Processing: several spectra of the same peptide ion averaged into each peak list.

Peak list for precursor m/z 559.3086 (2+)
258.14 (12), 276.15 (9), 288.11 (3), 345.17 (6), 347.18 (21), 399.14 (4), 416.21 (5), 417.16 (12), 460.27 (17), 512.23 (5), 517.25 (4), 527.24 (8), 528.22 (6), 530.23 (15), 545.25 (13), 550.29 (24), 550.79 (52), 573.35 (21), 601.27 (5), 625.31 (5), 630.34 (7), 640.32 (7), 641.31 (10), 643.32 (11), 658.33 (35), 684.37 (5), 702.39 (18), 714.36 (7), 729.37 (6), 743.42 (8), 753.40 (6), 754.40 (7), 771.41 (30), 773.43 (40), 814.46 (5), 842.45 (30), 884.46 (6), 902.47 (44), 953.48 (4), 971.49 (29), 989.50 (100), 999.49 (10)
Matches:
* KSEAELLAEK | firm
PTMs: none; Formula: C48H84N12O18; Calculated mass: 1116.6027 Da; Share of listed intensity explained: 90%; Stretches of unproven order: none
Ions assigned:
258.14: y2-H2O
276.15: y2
288.11: int. SEA
345.17: b3
347.18: y3
416.21: b4
417.16: int. SEAE
460.27: y4
517.25: a5
527.24: b5-H2O
528.22: b5-NH3
545.25: b5
550.29: p-H2O^2+
550.79: p-NH3^2+
573.35: y5
630.34: a6
640.32: b6-H2O
641.31: b6-NH3
658.33: b6
684.37: y6-H2O
702.39: y6
743.42: a7
753.40: b7-H2O
754.40: b7-NH3
771.41: b7
773.43: y7
814.46: a8
842.45: b8
884.46: y8-H2O
902.47: y8
953.48: b9-H2O
971.49: b9
989.50: y9

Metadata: This one is from Zea mays. The fragmentation method was CID.